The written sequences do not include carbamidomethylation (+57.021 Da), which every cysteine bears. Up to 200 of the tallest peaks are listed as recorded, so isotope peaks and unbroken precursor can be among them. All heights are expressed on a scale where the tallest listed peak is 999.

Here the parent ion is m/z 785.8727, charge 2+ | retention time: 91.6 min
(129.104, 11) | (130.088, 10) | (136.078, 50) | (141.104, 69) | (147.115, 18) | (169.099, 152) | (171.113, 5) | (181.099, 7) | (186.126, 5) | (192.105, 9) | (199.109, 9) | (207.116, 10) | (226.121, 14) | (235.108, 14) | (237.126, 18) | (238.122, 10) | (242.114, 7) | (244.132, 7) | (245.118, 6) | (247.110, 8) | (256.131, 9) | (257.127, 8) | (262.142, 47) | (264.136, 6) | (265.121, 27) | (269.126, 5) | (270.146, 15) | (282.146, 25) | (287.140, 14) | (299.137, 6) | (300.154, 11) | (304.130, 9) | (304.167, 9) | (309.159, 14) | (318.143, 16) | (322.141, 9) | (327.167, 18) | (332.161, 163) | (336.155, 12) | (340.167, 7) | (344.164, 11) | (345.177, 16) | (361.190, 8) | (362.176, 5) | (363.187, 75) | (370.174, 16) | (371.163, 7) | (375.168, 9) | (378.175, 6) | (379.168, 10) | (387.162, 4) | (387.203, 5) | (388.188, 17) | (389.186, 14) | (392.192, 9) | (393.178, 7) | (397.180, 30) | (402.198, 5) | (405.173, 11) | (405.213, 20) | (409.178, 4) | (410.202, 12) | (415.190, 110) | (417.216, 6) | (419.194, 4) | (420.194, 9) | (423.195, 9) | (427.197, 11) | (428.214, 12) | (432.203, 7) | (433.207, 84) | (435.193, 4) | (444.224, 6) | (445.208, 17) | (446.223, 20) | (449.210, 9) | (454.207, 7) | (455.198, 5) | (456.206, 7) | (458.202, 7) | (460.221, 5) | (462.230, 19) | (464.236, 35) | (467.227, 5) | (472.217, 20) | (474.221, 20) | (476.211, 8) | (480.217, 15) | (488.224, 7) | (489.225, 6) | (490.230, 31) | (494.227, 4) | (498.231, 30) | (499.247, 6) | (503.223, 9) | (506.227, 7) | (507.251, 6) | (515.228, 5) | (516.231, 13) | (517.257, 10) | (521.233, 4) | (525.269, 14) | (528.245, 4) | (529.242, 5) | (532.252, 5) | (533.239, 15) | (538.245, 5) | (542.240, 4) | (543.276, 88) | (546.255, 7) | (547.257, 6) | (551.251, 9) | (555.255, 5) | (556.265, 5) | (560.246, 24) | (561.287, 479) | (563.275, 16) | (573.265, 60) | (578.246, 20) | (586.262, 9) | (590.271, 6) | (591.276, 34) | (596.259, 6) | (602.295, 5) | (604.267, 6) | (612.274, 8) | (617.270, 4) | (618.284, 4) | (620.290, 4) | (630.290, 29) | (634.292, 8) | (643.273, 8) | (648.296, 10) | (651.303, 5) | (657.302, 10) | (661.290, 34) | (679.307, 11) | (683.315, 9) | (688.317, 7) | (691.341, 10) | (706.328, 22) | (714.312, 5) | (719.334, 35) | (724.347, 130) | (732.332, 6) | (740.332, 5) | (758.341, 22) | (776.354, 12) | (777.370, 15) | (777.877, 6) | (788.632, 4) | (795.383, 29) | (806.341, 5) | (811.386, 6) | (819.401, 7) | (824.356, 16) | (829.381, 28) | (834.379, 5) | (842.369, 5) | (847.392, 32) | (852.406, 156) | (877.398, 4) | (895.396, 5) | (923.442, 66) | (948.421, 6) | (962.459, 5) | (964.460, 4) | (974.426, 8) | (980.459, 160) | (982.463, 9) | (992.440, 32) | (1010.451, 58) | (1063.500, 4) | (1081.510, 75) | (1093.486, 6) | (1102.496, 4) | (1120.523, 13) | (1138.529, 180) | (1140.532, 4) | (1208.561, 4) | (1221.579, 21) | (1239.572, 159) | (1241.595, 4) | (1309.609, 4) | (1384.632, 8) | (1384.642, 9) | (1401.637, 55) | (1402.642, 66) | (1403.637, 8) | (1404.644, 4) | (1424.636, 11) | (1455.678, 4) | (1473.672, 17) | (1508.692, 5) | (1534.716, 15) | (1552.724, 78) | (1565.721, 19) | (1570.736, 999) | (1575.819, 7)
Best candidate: PAYTGTGAGAYPTTDK, probability 0.99
Modified residues: none
Precursor mass error: -0.2 ppm
Share of listed intensity explained: 77%
Bond coverage: 15 of 15
Neutral mass: 1569.731 Da
Cleavage: one end was not made by the enzyme
Residues the ladder does not order: none
Ion assignments: 147.115 [y1], 262.142 [y2], 363.187 [y3], 464.236 [y4], 561.287 [y5], 724.347 [y6], 795.383 [y7], 852.406 [y8], 923.442 [y9], 462.230 [y9++], 980.459 [y10], 1081.510 [y11], 1138.529 [y12], 1239.572 [y13], 620.290 [y13++], 1402.642 [y14], 1473.672 [y15], 169.099 [b2], 332.161 [b3], 433.207 [b4], 490.230 [b5], 591.276 [b6], 648.296 [b7], 719.334 [b8], 776.354 [b9], 847.392 [b10], 1010.451 [b11], 1208.561 [b13], 1309.609 [b14], 1424.636 [b15], 130.088 [y1-NH3], 244.132 [y2-H2O], 345.177 [y3-H2O], 446.223 [y4-H2O], 543.276 [y5-H2O], 706.328 [y6-H2O], 962.459 [y10-H2O], 1063.500 [y11-H2O], 532.252 [y11-H2O++], 1120.523 [y12-H2O], 1221.579 [y13-H2O], 1384.632 [y14-H2O], 1455.678 [y15-H2O], 415.190 [b4-H2O], 472.217 [b5-H2O], 573.265 [b6-H2O], 630.290 [b7-H2O], 758.341 [b9-H2O], 829.381 [b10-H2O], 992.440 [b11-H2O], 141.104 [a2], 304.167 [a3], 405.213 [a4], 691.341 [a8], 819.401 [a10], 982.463 [a11], 777.370 [parent-NH3++], 1570.736 [parent], 235.108 [AY internal], 282.146 [PTT-H2O internal], 300.154 [PTT internal], 304.130 [YTG-H2O internal], 318.143 [AYT-H2O internal], 322.141 [YTG internal], 336.155 [AYT internal], 393.178 [AYTG internal], 136.078 [imm Y], 777.877 [parent-NH3++ isotope], 1403.637 [y14 isotope], 1404.644 [y14 2nd isotope]

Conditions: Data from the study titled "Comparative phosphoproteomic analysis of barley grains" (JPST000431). Sample conditions: organism: Hordeum vulgare; material: seed embryo; extract: phosphopeptide enrichment (HAMMOC). Proteins were cut into peptides with trypsin. The instrument used was TripleTOF 5600.